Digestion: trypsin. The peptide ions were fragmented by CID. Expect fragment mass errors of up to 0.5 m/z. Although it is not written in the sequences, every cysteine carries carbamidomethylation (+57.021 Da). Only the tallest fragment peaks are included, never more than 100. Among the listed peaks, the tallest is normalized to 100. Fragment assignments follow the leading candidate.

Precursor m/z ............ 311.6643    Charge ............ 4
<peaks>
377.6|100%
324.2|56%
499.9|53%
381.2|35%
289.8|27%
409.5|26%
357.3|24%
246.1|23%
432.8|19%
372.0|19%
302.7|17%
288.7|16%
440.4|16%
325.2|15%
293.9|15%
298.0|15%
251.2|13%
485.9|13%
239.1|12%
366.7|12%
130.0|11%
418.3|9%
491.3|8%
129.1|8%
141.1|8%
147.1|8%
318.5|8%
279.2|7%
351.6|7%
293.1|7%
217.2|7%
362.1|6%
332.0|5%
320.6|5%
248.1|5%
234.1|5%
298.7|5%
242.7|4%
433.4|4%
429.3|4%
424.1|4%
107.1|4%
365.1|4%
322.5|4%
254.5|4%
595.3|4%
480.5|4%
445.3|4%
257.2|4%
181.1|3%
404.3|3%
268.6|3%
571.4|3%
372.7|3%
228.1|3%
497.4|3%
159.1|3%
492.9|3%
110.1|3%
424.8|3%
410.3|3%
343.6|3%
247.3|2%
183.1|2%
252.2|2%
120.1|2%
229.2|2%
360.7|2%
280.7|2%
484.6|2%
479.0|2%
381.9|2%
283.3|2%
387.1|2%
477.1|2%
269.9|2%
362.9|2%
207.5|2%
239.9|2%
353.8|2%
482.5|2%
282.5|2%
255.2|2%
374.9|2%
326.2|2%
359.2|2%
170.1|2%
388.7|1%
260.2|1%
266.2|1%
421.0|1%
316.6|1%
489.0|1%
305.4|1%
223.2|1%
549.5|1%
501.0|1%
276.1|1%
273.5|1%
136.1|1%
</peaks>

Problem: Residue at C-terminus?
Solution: K (lysine).

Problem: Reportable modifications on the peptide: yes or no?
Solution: The answer is no.

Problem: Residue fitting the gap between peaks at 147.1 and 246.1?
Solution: A gap of 99.0 fits valine (V), residue mass 99.1.

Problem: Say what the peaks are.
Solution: y1 147.1 | y2 246.1 | y4 595.3 | y4++ 298.0 | y6++ 440.4 | y8+++ 377.6 | b2 251.2 | b3 365.1 | b6++ 418.3 | b7++ 499.9 | y1-H2O 129.1 | y5++ or b8+++ 366.7 | b6-H2O++ or y3 409.5 | immonium H 110.1 | immonium F 120.1 | immonium W 159.1

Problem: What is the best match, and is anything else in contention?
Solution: LHNFHWYVK, 0.99

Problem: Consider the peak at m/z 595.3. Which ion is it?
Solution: The identity of the m/z 595.3 peak is y4: the last 4 residues (WYVK), charge 1+.